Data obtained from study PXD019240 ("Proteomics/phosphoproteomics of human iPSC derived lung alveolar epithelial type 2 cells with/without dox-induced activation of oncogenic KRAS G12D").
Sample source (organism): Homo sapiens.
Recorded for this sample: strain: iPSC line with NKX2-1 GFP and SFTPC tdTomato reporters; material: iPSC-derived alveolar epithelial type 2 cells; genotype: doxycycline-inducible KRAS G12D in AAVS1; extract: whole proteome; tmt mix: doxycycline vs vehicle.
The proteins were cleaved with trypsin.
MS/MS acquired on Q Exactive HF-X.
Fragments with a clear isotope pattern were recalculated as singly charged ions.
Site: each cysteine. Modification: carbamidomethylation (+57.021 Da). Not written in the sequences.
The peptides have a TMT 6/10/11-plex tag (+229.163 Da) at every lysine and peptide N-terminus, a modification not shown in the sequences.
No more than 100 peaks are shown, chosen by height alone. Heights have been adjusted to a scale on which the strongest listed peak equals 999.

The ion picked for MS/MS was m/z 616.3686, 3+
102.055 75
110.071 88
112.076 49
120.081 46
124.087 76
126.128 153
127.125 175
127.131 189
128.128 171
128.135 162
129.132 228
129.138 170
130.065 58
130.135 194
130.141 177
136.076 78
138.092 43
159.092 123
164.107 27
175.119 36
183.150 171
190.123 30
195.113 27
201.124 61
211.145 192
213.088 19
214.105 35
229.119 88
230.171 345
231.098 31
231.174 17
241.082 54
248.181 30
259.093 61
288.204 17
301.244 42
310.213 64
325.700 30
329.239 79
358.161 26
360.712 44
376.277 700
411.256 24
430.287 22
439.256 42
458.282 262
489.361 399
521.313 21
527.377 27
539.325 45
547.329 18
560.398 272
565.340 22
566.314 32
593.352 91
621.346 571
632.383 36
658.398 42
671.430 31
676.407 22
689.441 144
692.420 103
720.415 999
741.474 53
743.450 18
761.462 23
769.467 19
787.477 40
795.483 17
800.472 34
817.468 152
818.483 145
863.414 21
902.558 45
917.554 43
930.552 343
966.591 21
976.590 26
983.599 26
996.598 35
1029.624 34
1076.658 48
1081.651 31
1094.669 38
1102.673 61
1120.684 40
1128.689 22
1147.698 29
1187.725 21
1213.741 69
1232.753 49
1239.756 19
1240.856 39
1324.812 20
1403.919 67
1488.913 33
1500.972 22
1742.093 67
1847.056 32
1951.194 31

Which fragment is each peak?
E immonium (102.055) | reporter (126.128) | reporter (127.125) | reporter (127.131) | reporter (128.128) | reporter (128.135) | reporter (129.132) | reporter (129.138) | reporter (130.135) | reporter (130.141) | Y immonium (136.076) | int PL-CO (183.150) | int VE-CO (201.124) | int PL (211.145) | int VE (229.119) | intact tag (230.171) | int EE-CO (231.098) | intact tag M+1 (231.174) | int EE-H2O (241.082) | int EE (259.093) | a1 (301.244) | int VPL (310.213) | b1 (329.239) | int VEE (358.161) | y1 (376.277) | a2 (430.287) | int PLVE (439.256) | b2 (458.282) | y2 (489.361) | y3 (560.398) | a3 (593.352) | b3 (621.346) | y4-H2O (671.430) | y4 (689.441) | a4 (692.420) | b4 (720.415) | y5-H2O (800.472) | b5 (817.468) | y5 (818.483) | a6 (902.558) | y6 (917.554) | b6 (930.552) | b7 (1029.624)

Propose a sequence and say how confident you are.
VEYVPLVEEALK (prob. 99%)